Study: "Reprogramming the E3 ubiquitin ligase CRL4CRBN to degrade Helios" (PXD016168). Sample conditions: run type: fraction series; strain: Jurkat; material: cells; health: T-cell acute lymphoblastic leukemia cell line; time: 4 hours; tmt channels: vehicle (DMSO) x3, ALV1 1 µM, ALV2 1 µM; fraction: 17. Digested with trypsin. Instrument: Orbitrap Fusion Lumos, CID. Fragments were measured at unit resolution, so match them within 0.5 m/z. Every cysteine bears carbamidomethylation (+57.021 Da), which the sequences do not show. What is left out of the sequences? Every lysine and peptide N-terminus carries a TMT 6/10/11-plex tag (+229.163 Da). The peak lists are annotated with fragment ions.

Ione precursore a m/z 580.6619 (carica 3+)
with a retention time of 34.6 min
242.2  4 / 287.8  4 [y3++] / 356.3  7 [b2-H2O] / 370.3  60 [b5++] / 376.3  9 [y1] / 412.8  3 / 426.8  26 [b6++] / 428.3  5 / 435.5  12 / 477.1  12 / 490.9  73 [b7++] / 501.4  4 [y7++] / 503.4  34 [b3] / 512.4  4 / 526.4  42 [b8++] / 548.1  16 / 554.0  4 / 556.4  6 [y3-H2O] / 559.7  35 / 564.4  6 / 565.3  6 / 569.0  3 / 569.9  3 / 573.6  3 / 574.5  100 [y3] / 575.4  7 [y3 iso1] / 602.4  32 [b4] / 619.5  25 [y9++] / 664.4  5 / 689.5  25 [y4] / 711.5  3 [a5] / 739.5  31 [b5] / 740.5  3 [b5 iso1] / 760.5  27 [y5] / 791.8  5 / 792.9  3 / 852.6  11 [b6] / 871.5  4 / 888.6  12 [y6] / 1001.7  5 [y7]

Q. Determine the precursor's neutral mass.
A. 1738.964 Da. Working: subtract the proton mass 1.00728 from the m/z, then multiply by 3.

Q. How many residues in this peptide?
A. Peptide length = 12 residues.

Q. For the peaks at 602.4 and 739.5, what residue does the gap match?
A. The residue mass of histidine (H) is 137.1, which matches the gap of 137.1.

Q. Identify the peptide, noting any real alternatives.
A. GSEVHLQADPTK
Est. probability: 99%
Alternative assignments: none in contention

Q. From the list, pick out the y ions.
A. y1, y3, y4, y5, y6, y7 and y9.